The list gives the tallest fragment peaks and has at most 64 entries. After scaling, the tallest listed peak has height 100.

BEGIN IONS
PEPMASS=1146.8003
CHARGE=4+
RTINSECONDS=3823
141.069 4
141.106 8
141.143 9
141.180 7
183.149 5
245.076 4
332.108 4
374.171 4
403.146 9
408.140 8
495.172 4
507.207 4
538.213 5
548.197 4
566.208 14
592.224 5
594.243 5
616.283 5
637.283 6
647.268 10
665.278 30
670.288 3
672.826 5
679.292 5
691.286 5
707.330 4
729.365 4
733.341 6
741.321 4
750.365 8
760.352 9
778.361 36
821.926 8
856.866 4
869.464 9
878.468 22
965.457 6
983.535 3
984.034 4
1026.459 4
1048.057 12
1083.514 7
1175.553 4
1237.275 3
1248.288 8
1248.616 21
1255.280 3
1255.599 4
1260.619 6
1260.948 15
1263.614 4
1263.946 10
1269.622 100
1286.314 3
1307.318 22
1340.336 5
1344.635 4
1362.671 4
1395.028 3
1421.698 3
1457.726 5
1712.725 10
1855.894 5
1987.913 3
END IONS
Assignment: unidentified
Neutral mass: 4583.172 Da

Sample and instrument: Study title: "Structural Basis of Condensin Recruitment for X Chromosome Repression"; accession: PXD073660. Species sampled: Caenorhabditis elegans. Sample conditions: treatment: BS3 cross-linking; dose: 0.5 mM BS3; extract: in-gel trypsin digest of cross-linked bands. Proteins were cut into peptides with trypsin. MS instrument: Orbitrap Ascend.